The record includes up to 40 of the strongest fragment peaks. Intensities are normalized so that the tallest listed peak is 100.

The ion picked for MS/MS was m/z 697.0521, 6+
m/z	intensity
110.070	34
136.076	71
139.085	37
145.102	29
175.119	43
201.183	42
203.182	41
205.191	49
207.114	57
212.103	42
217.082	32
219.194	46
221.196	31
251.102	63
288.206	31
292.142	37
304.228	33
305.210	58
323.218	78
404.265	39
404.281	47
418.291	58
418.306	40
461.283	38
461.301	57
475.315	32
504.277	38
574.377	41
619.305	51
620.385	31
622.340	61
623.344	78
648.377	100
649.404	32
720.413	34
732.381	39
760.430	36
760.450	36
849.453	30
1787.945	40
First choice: (itraq8)-VGLGEATSVPGTVK(itraq8)PEDK(itraq8)LEAPELDLDSELR
Assignment confidence: probable
Chemical formula: C162[13C]21H306N45[15N]3O61
Calculated monoisotopic mass: 4176.2934 Da
Explained intensity: 22%
Cleavages seen: 8 of 30
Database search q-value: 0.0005
Taxon: Felis catus
Peak annotations: 175.119 (y1) | 288.206 (y2) | 305.210 (tag ion) | 404.281 (b1) | 461.301 (b2) | 504.277 (y4) | 619.305 (y5) | 732.381 (y6) | 760.450 (b5)

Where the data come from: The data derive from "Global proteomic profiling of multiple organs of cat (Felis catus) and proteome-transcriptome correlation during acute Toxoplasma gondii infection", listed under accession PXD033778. Source species: Felis catus. Conditions of this sample: time: 7 days post-infection. Digested with trypsin. Analysis was carried out on TripleTOF 5600.